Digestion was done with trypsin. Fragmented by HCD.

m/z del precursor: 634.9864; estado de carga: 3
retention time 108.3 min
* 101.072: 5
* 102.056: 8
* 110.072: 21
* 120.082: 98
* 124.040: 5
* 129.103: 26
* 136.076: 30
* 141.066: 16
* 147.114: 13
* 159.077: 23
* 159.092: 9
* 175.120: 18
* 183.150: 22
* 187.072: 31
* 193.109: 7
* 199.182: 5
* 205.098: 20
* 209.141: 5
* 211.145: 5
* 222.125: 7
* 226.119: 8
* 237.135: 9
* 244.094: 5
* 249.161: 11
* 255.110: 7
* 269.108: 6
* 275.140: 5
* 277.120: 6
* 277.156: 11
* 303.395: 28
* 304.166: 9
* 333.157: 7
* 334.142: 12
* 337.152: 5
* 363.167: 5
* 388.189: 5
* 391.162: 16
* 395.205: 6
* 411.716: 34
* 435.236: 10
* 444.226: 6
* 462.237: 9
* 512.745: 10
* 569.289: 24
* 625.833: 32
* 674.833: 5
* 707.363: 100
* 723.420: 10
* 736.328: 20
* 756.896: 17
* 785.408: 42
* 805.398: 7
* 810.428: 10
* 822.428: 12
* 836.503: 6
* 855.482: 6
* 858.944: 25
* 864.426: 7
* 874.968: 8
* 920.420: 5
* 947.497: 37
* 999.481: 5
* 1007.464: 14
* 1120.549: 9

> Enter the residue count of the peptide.
17 residues long.

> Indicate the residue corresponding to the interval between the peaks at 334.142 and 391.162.
The residue mass of glycine (G) is 57.021, which matches the gap of 57.020.

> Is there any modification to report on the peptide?
None.

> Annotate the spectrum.
y1 175.120
y3 435.236
y7 822.428
y7++ 411.716
y9++ 512.745
y10++ 569.289
y11++ 625.833
y12++ 707.363
y13++ 756.896
y14++ 785.408
y15++ 858.944
b2 187.072
b3 334.142
b4 391.162
y7-NH3 805.398
y8-NH3 920.420
y9-NH3 1007.464
a2 159.077
a4 363.167
int. FG 205.098
int. YL-CO 249.161
int. EF 277.120
int. YL 277.156
int. FGV 304.166
imm. E 102.056
imm. F 120.082
imm. Y 136.076

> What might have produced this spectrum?
#1 GEFGVYLISDGSSRPYR: 0.99